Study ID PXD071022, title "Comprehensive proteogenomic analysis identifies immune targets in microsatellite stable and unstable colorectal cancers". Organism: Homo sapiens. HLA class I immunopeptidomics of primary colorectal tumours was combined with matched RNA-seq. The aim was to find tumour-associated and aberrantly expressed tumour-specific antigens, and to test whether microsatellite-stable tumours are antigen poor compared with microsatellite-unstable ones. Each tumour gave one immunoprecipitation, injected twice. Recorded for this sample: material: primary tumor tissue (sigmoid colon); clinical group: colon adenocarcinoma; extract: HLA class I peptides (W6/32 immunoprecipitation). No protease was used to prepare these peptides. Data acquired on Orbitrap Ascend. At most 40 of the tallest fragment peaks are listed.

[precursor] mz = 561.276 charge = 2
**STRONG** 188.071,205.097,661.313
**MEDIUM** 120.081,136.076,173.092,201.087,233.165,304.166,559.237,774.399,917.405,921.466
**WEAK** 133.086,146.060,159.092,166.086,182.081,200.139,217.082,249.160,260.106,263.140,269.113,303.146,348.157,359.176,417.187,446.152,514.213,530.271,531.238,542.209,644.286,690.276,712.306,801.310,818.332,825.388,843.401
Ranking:
* AEFIMLNHF (99%)
Mods: none
Elemental formula: C53H76N12O13S
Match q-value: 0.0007
Protein: Zinc phosphodiesterase ELAC protein 2 (ELAC2, Q9BQ52)
Species: Homo sapiens
Observed mass: 1120.537 Da
Order taken from the database: A1-E2
Explained peaks: 120.081 is immonium F, 166.086 is y1, 173.092 is a2, 201.087 is b2, 303.146 is y2, 348.157 is b3, 359.176 is MLN internal, 417.187 is y3, 530.271 is y4, 644.286 is y5-17, 661.313 is y5, 774.399 is y6, 921.466 is y7
Likely also present: SEDNIMQVW (2+, m/z 561.25): 205.097 is y1, 217.082 is b2, 304.166 is y2, 446.152 is b4, 559.237 is b5, 690.276 is b6, 818.332 is b7, 917.405 is b8